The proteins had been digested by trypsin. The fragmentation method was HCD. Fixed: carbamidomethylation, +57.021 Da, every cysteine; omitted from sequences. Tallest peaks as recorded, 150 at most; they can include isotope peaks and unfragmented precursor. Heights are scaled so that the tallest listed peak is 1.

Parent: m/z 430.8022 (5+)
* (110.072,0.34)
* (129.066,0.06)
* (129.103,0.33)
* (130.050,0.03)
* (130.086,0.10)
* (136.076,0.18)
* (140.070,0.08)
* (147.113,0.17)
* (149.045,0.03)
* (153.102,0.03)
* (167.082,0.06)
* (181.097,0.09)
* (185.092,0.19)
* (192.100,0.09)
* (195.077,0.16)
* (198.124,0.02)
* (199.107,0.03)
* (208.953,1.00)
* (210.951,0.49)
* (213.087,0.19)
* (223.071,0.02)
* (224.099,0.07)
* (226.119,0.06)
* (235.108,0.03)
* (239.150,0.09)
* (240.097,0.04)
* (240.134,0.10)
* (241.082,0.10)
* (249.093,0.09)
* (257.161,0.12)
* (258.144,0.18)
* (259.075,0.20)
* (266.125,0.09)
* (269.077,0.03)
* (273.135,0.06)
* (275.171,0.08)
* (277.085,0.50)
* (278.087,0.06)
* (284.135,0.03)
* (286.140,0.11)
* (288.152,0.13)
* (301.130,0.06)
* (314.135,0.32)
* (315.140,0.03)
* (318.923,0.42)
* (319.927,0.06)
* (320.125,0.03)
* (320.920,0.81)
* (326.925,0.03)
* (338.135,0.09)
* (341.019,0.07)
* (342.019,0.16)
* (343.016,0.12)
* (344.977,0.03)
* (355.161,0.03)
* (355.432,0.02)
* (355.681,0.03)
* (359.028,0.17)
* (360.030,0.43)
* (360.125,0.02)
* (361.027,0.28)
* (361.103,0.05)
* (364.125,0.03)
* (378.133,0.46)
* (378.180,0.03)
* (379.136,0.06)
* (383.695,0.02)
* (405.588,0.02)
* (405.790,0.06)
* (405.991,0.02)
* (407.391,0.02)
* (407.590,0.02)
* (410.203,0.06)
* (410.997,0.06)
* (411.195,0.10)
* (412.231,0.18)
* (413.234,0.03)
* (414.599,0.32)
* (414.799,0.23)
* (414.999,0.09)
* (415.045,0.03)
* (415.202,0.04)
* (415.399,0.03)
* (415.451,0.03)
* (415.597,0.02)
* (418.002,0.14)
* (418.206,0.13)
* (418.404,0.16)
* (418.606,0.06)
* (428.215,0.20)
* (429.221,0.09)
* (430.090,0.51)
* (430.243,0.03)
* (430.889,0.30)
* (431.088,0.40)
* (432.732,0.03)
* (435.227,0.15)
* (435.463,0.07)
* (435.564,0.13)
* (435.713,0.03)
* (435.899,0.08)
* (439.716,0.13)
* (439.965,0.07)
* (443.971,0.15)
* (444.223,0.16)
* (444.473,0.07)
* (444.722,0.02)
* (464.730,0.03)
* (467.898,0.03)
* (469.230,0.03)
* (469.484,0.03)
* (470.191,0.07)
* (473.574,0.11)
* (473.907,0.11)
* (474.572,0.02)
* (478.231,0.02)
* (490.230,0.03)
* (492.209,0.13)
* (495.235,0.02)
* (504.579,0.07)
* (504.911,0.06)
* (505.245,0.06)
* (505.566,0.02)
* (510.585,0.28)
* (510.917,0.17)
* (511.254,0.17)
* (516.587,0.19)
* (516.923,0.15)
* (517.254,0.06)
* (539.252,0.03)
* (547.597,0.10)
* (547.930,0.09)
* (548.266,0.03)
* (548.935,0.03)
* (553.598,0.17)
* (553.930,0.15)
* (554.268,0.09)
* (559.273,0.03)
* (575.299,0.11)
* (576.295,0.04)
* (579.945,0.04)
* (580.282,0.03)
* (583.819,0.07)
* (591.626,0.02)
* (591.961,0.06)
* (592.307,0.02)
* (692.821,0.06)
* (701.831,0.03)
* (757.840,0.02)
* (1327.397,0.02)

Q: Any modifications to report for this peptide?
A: Yes - oxidation on M1.

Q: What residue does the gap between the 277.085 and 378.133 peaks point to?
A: The interval measures 101.048 and matches threonine (T), residue mass 101.048.

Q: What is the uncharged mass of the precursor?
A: That works out to 2148.975 Da: (m/z − 1.00728) × 5.

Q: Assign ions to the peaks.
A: immonium H 110.072 | y1-18 129.103 | y1-17 130.086 | immonium Y 136.076 | y1 147.113 | b2-64 213.087 | a2 249.093 | y2-18 257.161 | y2-17 258.144 | b2-18 259.075 | y2 275.171 | b2 277.085 | b2 isotope 278.087 | y4^2 288.152 | b3-64 314.135 | b3-64 isotope 315.140 | int(PQE) 355.161 | b3-18 360.125 | b3 378.133 | b3 isotope 379.136 | y3 412.231 | y3 isotope 413.234 | prec-64^5 418.002 | prec-64^5 isotope 418.206 | prec-64^5 2nd isotope 418.404 | prec-64^5 3rd isotope 418.606 | y10^3 435.227 | y10^3 isotope 435.564 | y10^3 2nd isotope 435.899 | int(PQED) 470.191 | y11^3 473.574 | y11^3 isotope 473.907 | y12^3 516.587 | y12^3 isotope 516.923 | y12^3 2nd isotope 517.254 | y13^3 559.273 | y4 575.299 | y9^2 583.819 | y14^3 591.626

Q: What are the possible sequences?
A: M[Oxidation]ETPQEDHLRGQHYHQK
Reliability: very strong

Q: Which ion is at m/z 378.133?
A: The identity of the m/z 378.133 peak is b3: the first 3 residues (MET), charge 1+.

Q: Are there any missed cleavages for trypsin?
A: 1, namely after R10.

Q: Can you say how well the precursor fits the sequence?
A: A theoretical m/z of 430.8025 puts the error at -0.6 ppm.

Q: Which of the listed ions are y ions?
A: y1, y2, y3, y4, y9, y10, y11, y12, y13 and y14.